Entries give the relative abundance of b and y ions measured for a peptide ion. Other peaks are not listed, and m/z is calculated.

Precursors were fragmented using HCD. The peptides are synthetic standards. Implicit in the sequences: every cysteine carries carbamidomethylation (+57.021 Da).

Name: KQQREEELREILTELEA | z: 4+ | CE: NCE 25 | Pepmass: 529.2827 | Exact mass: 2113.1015
         m/z      rel_int        label
======================================
     219.098            5         y(2)
     332.182            1         y(3)
     518.286            3     b(12) 3+
     537.295            1      y(9) 2+
     551.969            8     b(13) 3+
     594.983          100     b(14) 3+
     632.678           41     b(15) 3+
     670.363            3         b(5)
     675.692           38     b(16) 3+
     720.384            2     b(11) 2+
     776.926            3     b(12) 2+
     827.450            4     b(13) 2+
     891.971           69     b(14) 2+
     948.513           17     b(15) 2+
$$$$

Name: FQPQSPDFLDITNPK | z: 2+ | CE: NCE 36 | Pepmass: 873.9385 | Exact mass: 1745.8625
         m/z      rel_int        label
======================================
     147.113           13         y(1)
     244.166          100         y(2)
     276.134           50         b(2)
     358.208           34         y(3)
     373.187            2         b(3)
     459.256           45         y(4)
     572.340           42         y(5)
     580.303            8     y(10) 2+
     588.278           67         b(5)
     623.819            2     y(11) 2+
     687.367           36         y(6)
     736.375            3     y(13) 2+
     800.451           19         y(7)
     947.520           22         y(8)
    1062.547           11         y(9)
    1159.599           47        y(10)
    1246.631           34        y(11)
    1374.690            3        y(12)
    1471.743           14        y(13)
$$$$

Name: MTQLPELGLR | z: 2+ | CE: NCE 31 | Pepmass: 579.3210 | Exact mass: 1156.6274
         m/z      rel_int        label
======================================
     175.119            3         y(1)
     233.095            6         b(2)
     288.203            1         y(2)
     294.179            1      y(5) 2+
     342.706           12      y(6) 2+
     345.224            4         y(3)
     361.154           19         b(3)
     399.248            1      y(7) 2+
     458.309            7         y(4)
     463.277            1      y(8) 2+
     474.238            5         b(4)
     513.801            1      y(9) 2+
     571.291            1         b(5)
     587.351            3         y(5)
     684.404          100         y(6)
     700.333            1         b(6)
     797.488           20         y(7)
     925.547           12         y(8)
    1026.594            4         y(9)
$$$$

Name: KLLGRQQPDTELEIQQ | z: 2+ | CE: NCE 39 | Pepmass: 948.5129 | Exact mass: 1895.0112
         m/z      rel_int        label
======================================
     147.076          100         y(1)
     275.135           14         y(2)
     518.799           15      b(9) 2+
     633.844           37     b(11) 2+
     696.452           16         b(6)
     824.510           37         b(7)
     884.465           18     y(15) 2+
    1036.590           41         b(9)
    1266.680           27        b(11)
$$$$